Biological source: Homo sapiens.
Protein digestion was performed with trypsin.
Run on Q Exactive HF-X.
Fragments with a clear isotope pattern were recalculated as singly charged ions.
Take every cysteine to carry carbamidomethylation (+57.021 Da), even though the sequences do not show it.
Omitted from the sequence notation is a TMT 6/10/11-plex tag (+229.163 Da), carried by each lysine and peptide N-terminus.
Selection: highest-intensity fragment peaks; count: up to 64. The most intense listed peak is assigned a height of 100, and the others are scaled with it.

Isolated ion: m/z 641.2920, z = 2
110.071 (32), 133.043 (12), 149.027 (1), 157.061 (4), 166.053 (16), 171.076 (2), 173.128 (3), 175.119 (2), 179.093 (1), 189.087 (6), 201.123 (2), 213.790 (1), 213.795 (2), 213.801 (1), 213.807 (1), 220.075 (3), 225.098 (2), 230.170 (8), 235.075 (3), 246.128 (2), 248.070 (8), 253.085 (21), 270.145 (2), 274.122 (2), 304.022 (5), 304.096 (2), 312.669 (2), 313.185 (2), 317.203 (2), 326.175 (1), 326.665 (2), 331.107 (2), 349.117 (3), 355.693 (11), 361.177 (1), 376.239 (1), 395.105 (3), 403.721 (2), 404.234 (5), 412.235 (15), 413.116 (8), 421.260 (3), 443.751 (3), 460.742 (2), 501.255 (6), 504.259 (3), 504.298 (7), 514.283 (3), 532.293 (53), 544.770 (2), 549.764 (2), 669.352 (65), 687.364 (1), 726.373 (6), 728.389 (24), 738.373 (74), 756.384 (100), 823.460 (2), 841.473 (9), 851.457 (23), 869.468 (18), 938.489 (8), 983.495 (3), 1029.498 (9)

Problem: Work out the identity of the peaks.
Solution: 756.38 is b5; 738.37 is b5-18; 669.35 is b4; 532.29 is b3; 110.07 is immonium H; 728.39 is a5; 851.46 is b6-18; 253.09 is y2; 869.47 is b6; 166.05 is y1; 133.04 is immonium C(cam); 841.47 is a6; 1029.50 is b7; 248.07 is internal-CS; 230.17 is whole tag; 413.12 is y3; 504.30 is a3; 189.09 is y2-64; 404.23 is b2; 235.08 is y2-18; 395.11 is y3-18; 349.12 is y3-64; 220.08 is internal-CS-28; 514.28 is b3-18; 173.13 is internal-SL-28; 225.10 is internal-HS; 326.67 is b4-17^2; 246.13 is internal-LC-28; 274.12 is internal-LC; 201.12 is internal-SL; 317.20 is b1; 549.76 is b8-18^2; 326.18 is b4-18^2; 376.24 is a2

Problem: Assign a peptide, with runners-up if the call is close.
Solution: SSQHSLCSM(ox), probability 99%